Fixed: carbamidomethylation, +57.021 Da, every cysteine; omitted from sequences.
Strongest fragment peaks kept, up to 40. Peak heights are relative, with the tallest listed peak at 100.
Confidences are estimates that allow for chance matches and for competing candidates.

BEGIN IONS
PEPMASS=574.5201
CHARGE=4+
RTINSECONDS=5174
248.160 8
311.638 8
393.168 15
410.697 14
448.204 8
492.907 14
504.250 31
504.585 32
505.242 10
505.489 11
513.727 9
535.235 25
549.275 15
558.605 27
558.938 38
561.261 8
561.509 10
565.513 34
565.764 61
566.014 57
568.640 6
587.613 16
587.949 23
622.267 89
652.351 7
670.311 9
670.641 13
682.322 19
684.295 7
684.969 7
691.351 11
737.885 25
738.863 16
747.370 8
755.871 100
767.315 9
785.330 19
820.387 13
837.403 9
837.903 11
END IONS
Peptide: LLHEM[Oxidation]LLHYSQEYSSDADK
Chance of being right: 0.90
PTMs: oxidation on M5; Error: -0.5 ppm; Matched intensity: 55%; Bond coverage: 5 of 18; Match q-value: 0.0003; Source protein: ADP-ribosylation factor-binding protein GGA3 (Gga3, Q8BMI3); Location: 227-245; Taxon: Mus musculus
Peaks accounted for: 311.64 y6 2+ | 393.17 y7 2+ | 448.20 y4 | 504.25 b12 3+ | 504.59 b12 3+ isotope | 535.24 y5 | 558.61 b13 3+ | 558.94 b13 3+ isotope | 587.61 b14 3+ | 587.95 b14 3+ isotope | 622.27 y6 | 691.35 b11 2+ | 755.87 b12 2+ | 767.32 y7-H2O | 785.33 y7 | 837.40 b13 2+ | 837.90 b13 2+ isotope

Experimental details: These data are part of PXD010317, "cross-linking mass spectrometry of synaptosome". Sample from Mus musculus. Experimental condition: run type: fraction series; strain: C57BL/6; material: hippocampus; extract: synaptosome fraction; treatment: DSSO cross-linking; fraction: SCX fraction 19. Proteolysis was carried out with trypsin. Spectra from LTQ Orbitrap Elite, fragmentation method CID.